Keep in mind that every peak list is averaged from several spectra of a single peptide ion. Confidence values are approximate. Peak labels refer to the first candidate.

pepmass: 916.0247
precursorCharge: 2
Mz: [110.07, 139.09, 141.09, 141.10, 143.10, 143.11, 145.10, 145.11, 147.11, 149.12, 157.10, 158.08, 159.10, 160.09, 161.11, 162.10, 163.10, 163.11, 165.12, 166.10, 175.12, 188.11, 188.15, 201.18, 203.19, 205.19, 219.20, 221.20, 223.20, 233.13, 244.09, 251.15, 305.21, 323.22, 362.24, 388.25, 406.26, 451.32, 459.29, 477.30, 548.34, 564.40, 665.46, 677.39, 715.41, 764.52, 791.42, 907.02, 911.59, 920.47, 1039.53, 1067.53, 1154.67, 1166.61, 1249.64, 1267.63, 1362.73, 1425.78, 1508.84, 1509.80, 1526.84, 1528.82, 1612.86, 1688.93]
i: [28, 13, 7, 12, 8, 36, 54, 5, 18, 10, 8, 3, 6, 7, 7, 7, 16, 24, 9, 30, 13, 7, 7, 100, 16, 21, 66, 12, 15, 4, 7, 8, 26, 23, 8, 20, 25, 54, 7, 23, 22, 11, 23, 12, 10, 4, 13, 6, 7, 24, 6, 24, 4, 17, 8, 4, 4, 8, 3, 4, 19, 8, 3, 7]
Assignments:
| m/z | ion |
|---|---|
| 305.21 | cleaved tag |
| 406.26 | b1 |
| 451.32 | y1 |
| 459.29 | b2-H2O |
| 477.30 | b2 |
| 548.34 | b3 |
| 564.40 | y2 |
| 665.46 | y3 |
| 677.39 | b4 |
| 764.52 | y4 |
| 791.42 | b5 |
| 907.02 | precursor-H2O^2 |
| 911.59 | y5 |
| 920.47 | b6 |
| 1039.53 | a7 |
| 1067.53 | b7 |
| 1154.67 | y7 |
| 1166.61 | b8 |
| 1249.64 | b9-H2O |
| 1267.63 | b9 |
| 1362.73 | b10-H2O |
| 1425.78 | y10 |
Ranking:
1. [iTRAQ8plex]-TAAENEFVTLK[iTRAQ8plex]	0.99
Elemental formula: C68[13C]14H135N19[15N]2O25 | Bonds covered: 10 of 10

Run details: The origin of the sample is Escherichia coli. These are HCD spectra.